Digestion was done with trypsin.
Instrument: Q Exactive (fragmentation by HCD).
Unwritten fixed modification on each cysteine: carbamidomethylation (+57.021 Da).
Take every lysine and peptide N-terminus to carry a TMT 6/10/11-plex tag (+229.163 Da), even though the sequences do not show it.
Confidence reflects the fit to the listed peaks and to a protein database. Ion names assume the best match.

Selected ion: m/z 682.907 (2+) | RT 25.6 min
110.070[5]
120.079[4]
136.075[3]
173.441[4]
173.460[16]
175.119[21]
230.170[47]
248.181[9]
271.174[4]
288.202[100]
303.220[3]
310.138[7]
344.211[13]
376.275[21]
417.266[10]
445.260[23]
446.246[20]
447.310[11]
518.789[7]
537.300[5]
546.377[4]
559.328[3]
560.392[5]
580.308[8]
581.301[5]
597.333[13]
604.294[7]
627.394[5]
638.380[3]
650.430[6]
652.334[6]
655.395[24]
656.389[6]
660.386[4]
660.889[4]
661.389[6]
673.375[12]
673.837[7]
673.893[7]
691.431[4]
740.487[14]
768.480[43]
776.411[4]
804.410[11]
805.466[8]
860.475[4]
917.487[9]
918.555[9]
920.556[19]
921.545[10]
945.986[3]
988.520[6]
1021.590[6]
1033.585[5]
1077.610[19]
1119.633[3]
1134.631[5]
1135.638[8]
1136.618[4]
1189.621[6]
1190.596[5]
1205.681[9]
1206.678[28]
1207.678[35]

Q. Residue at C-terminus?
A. Arginine (R).

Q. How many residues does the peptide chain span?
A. Its length is 10 residues.

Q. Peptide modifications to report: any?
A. No, none to report.

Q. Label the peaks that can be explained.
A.
  175.119 y1
  288.202 y2
  597.333 y5
  920.556 y8
  344.211 b1
  445.260 b2
  655.395 b4
  768.480 b5
  1077.610 b8
  271.174 y2-NH3
  580.308 y5-NH3
  417.266 a2
  740.487 a5
  310.138 internal PPD
  230.170 tag ion

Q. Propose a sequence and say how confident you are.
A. NTPLLPPDIR
Chance of being right: 99%
Runners-up: -
Probable co-eluting peptide: TDLNMLAK (2+), giving y1 376.275, b2 446.246, y2 447.310, b3 559.328, y3 560.392, y4 691.431, b5 804.410, b6 917.487, y6 918.555, y7 1033.585